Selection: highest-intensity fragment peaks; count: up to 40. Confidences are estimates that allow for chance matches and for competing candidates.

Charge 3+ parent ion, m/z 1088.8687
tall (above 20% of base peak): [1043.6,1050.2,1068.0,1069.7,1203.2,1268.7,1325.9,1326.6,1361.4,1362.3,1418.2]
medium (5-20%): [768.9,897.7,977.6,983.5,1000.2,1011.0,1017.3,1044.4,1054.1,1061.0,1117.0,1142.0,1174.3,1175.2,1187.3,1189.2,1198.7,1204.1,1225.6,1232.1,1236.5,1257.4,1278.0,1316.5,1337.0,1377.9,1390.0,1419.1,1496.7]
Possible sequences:
1) TTILLADMGDFSTINAVYSENFKEPYPAR with an M+1 precursor (confidence 0.85)
Elemental formula: C147H223N35O47S; From protein: Uncharacterized protein (BEMITA_LOCUS1153, A0A9P0EWB0); Taxon: Bemisia tabaci; Neutral mass: 3263.584 Da (M+1 peak)
Fragment assignments:
1000.2,y_17^2
1043.6,y_18^2
1117.0,y_19^2
1203.2,y_21^2
1268.7,y_22^2
1326.6,y_23^2
1418.2,y_25^2

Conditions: The sample material stems from Bemisia tabaci. Sample conditions: material: whole adult insects; medium: cotton seedlings. Cleaved with trypsin. Instrument for these spectra: LTQ Orbitrap Velos. Fragment masses are of low resolution, good to about 0.5 m/z.